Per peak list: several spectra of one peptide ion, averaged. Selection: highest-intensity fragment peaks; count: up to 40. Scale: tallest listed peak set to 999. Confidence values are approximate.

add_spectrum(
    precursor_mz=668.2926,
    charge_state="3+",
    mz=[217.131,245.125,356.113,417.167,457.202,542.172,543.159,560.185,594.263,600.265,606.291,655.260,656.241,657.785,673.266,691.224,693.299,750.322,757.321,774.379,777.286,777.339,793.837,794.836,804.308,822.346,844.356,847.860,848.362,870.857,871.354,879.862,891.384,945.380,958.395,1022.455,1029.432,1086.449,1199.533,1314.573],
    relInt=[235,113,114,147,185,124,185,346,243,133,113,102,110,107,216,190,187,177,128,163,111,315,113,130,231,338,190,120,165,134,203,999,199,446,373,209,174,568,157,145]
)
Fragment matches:
* 217.131 = a2
* 245.125 = b2
* 457.202 = y3
* 594.263 = y4
* 600.265 = y10++
* 657.785 = y11++
* 693.299 = y12++
* 750.322 = y13++
* 757.321 = y5
* 793.837 = y14++
* 804.308 = b8
* 822.346 = y15++
* 844.356 = y6
* 847.860 = y16-CH4SO++
* 848.362 = y16-CH4SO++ isotope
* 870.857 = y16-H2O++
* 871.354 = y16-NH3++
* 879.862 = y16++
* 945.380 = y17++
* 958.395 = y7
* 1022.455 = y9-CH4SO
* 1029.432 = y8
* 1086.449 = y9
* 1199.533 = y10
* 1314.573 = y11
Sequence: IMDGSNADIGANSYHM(ox)YK
Match confidence: near certain, 99%
Competing matches: none in contention
PTMs: oxidation on M16; Explained intensity: 70%; Source protein: 4-hydroxy-7-methoxy-3-oxo-3,4-dihydro-2H-1,4-benzoxazin-2-yl glucoside beta-D-glucosidase 2, chloroplastic (GLU2, Q41761); Protein positions: 115-132; Organism: Zea mays

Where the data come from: The specimen is from Zea mays. The fragmentation method was CID.